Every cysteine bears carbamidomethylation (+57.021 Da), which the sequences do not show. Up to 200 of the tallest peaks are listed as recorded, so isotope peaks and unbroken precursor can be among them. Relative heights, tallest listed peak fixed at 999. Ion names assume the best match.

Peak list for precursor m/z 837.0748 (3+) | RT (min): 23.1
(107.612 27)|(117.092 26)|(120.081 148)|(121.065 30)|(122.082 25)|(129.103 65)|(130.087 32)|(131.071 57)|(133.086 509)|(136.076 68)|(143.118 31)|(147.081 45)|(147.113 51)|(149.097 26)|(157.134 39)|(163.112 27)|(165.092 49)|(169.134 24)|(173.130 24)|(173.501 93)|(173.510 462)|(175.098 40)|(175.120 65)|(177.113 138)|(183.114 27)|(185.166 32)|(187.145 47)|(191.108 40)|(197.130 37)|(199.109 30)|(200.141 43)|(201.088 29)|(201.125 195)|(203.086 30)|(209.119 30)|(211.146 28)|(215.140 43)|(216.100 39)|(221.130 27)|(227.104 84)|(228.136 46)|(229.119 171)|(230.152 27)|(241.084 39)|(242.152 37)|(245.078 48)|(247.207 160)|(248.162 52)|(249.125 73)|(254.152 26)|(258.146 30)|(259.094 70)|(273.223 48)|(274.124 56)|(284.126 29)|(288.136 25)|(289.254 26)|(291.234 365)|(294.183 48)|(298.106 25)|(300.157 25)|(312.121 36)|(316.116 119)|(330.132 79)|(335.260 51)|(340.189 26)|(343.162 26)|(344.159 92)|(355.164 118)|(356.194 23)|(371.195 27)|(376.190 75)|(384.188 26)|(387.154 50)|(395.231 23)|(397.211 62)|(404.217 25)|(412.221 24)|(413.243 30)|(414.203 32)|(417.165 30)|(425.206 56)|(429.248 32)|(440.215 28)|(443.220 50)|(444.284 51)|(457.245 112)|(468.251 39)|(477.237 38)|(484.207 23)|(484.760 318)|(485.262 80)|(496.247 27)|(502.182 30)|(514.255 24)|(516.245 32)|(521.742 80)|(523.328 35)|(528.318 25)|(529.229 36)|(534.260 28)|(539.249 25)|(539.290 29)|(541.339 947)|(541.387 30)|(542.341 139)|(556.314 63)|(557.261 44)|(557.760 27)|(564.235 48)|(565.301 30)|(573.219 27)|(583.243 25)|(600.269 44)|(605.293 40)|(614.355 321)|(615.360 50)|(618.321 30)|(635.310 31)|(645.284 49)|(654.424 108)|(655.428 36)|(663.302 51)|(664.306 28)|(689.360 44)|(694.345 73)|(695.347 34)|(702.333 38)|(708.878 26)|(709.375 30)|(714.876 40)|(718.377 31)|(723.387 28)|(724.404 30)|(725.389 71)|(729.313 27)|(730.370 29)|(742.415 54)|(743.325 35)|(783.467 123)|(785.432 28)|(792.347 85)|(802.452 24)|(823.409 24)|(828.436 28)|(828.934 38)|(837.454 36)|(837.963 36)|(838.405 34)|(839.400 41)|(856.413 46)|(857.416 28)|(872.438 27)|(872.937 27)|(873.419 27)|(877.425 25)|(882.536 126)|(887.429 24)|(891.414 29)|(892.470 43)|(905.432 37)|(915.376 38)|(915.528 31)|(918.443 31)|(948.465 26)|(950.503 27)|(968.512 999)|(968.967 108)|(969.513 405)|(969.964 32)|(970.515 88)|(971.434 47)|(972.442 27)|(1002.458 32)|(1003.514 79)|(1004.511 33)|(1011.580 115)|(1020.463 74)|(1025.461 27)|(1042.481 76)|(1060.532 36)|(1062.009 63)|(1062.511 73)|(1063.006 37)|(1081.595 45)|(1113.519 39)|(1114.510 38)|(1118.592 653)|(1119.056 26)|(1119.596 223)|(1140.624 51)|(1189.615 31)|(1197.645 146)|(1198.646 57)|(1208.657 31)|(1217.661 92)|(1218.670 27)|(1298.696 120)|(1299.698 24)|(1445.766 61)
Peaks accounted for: 147.113 [y(1) +K]; 404.217 [y(3) +EQ]; 614.355 [y(5) +PL]; 742.415 [y(6) +Q]; 968.512 [y(8) +PE]; 484.760 [y(8)++]; 1081.595 [y(9) +I]; 259.094 [b(2) +EE]; 330.132 [b(3) +A]; 443.220 [b(4) +I]; 514.255 [b(5) +A]; 743.325 [b(7) +DN]; 856.413 [b(8) +L]; 971.434 [b(9) +D]; 1042.481 [b(10) +A]; 1113.519 [b(11) +A]; 129.103 [y(1)-H2O]; 130.087 [y(1)-NH3]; 258.146 [y(2)-NH3]; 724.404 [y(6)-H2O]; 725.389 [y(6)-NH3]; 950.503 [y(8)-H2O]; 241.084 [b(2)-H2O]; 312.121 [b(3)-H2O]; 425.206 [b(4)-H2O]; 496.247 [b(5)-H2O]; 298.106 [internal AED-H2O]; 300.157 [internal IAD]; 316.116 [internal AED]; 340.189 [internal IPE]; 343.162 [internal DNL]; 355.164 [internal PEQ]; 371.195 [internal LEQ]; 387.154 [internal DAAE]; 397.211 [internal DAIP]; 414.203 [internal IADN]; 468.251 [internal IPEQ]; 565.301 [internal PEQPL]; 694.345 [internal PEQPLE]; 485.262 [y(8)++ M+1]; 615.360 [y(5) M+1]; 695.347 [internal PEQPLE M+1]; 857.416 [b(8) M+1]; 969.513 [y(8) M+1]; 970.515 [y(8) M+2]; 972.442 [b(9) M+1]
Proposed peptides: {"EEAIADNLDAAEDAIPEQPLEQK": "99%"}
Chemical formula: C106H169N27O43
Calculated mass: 2508.1868 Da
Precursor mass error: +6.3 ppm
Matched intensity: 28%
Backbone bonds with an ion: 15 of 22
Protein: Multifunctional protein URA2 (URA2, P07259)
Residues: 1860-1882
Organism: Saccharomyces cerevisiae
Observed mass: 2508.203 Da

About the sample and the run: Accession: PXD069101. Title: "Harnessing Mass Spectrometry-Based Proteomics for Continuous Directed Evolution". Source species: Saccharomyces cerevisiae. The sample: method: nano C18 LC, Orbitrap Fusion DDA, label-free. Proteolysis: trypsin. Precursor fragmentation: HCD.